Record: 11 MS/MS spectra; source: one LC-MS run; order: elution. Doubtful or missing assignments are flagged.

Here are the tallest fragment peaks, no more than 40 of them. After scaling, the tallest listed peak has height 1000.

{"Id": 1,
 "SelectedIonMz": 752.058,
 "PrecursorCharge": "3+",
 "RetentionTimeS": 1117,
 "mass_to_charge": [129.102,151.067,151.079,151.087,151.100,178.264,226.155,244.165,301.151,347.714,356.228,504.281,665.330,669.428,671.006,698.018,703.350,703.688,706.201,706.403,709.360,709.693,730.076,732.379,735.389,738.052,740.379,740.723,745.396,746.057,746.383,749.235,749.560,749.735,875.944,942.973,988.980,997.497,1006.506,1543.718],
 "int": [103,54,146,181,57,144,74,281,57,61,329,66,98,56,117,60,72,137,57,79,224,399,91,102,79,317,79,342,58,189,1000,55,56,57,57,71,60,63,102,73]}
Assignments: -
Suggested sequence: no reliable match

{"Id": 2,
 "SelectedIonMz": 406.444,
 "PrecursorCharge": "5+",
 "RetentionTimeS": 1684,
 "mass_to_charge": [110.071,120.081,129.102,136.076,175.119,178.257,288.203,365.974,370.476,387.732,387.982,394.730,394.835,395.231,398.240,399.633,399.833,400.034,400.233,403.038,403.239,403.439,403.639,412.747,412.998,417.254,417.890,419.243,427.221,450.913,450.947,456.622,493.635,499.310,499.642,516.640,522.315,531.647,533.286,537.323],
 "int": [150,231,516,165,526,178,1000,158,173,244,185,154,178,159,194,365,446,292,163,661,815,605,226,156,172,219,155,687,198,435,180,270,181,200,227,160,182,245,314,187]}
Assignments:
mz,ion
175.119,y1 +R
288.203,y2 +I
419.243,y3 +M
533.286,y4 +N
456.622,b11+++
499.310,b12+++ +Q
537.323,b13+++ +N
398.240,b6-NH3++
403.038,precursor-NH3^5
120.081,imm. F
403.239,precursor-NH3^5 isotope
403.439,precursor-NH3^5 2nd isotope
403.639,precursor-NH3^5 3rd isotope
499.642,b12+++ isotope
Suggested sequence: RRPRFVSLRAKQNMIR
Match probability: 0.90
Other candidates: none

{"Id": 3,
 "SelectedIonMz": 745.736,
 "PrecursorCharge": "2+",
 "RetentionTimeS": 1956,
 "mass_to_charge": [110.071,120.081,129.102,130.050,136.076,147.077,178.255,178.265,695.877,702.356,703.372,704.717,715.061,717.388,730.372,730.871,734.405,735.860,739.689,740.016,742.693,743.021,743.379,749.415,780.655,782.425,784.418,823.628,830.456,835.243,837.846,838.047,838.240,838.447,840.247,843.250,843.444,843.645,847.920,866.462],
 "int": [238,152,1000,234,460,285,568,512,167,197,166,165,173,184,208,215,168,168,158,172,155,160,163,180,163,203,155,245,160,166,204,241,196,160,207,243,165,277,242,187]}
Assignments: -
Suggested sequence: no reliable match

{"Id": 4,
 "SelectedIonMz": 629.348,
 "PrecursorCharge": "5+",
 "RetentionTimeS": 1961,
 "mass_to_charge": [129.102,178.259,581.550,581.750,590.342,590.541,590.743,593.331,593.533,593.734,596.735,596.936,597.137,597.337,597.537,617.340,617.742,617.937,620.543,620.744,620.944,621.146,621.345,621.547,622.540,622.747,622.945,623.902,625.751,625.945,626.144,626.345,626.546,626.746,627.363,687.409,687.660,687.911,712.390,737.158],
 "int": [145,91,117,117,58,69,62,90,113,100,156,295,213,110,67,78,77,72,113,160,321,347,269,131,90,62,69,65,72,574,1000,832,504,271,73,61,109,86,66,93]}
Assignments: -
Suggested sequence: no reliable match

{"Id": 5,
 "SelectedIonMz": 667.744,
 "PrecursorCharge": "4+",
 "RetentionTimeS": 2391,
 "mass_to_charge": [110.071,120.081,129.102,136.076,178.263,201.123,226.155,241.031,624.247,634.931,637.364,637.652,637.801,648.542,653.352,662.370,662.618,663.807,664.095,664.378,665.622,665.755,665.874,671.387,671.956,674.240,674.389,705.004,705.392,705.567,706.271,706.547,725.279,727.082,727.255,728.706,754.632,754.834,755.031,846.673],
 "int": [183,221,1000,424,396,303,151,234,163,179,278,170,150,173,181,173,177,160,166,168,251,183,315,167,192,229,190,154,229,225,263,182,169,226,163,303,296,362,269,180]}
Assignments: -
Suggested sequence: no peptide assigned

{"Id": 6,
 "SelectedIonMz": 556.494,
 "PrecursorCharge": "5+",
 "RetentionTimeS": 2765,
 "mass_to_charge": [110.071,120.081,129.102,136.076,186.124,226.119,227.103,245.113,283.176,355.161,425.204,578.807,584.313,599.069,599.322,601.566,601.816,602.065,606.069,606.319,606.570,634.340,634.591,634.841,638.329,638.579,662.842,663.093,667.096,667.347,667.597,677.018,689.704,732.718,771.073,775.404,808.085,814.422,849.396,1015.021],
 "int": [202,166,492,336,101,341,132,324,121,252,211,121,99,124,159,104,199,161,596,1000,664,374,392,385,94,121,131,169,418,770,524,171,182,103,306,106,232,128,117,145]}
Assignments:
mz,ion
245.113,y2 +PE
1015.021,y17++
677.018,y17+++
771.073,y20+++ +PGK
227.103,y2-H2O
136.076,imm. Y
Suggested sequence: LPQEPGKPQKDEVLRYPDRSLSPE
Match probability: 0.60
Other candidates: none

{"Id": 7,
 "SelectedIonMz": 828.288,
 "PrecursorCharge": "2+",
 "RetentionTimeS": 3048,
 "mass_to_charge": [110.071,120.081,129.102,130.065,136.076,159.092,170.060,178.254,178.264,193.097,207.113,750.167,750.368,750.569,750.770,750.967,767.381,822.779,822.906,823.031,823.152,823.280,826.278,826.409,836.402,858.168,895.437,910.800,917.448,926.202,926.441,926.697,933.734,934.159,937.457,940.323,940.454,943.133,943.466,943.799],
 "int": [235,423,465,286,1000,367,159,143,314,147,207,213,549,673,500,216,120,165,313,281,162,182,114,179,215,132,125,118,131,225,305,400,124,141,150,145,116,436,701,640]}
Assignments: -
Suggested sequence: no reliable match

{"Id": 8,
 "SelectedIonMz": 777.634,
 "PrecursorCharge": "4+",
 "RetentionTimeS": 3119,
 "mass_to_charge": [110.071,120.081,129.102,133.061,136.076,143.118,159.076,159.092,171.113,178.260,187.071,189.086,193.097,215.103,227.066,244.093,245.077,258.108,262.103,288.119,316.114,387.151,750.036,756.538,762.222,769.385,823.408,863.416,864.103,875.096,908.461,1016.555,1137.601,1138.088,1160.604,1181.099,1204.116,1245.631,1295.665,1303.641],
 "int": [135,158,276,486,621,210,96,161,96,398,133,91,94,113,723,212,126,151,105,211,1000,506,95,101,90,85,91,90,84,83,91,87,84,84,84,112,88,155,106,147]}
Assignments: -
Suggested sequence: none found

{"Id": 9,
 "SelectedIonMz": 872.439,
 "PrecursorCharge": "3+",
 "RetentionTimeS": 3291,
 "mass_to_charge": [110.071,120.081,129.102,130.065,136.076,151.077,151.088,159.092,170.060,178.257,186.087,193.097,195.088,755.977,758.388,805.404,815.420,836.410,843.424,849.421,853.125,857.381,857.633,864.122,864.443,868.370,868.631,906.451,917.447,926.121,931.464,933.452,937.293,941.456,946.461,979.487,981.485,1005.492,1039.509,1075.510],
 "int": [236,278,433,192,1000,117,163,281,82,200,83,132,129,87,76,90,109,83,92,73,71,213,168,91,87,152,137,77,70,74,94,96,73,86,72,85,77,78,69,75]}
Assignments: -
Suggested sequence: unknown

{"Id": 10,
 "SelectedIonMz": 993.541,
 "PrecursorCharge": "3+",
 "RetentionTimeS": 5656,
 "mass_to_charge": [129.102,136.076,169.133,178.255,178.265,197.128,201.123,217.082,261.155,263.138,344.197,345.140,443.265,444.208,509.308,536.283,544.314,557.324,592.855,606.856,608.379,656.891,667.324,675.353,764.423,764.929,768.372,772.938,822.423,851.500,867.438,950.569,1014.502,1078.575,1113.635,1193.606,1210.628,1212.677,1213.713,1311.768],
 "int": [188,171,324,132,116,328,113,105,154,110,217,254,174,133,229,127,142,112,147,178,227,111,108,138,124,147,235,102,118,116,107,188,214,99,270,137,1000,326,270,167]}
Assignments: -
Suggested sequence: none found

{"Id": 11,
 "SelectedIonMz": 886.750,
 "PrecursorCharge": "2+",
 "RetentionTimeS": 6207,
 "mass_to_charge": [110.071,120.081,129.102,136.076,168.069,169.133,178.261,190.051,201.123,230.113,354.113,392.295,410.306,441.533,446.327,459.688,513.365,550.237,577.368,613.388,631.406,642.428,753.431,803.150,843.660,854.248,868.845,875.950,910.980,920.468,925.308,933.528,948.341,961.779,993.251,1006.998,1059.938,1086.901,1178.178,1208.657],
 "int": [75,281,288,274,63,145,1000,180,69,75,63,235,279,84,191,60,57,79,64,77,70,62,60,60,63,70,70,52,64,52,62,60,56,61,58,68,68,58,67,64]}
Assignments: -
Suggested sequence: no reliable match

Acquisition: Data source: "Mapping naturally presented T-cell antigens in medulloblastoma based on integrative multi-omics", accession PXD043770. Source organism: Homo sapiens. Conditions of this sample: material: brain tumor tissue; clinical group: medulloblastoma; extract: HLA class II immunoprecipitation (Tü39 and L243). These are peptides measured without any protease digest. Fragmentation: HCD; instrument: Orbitrap Fusion Lumos.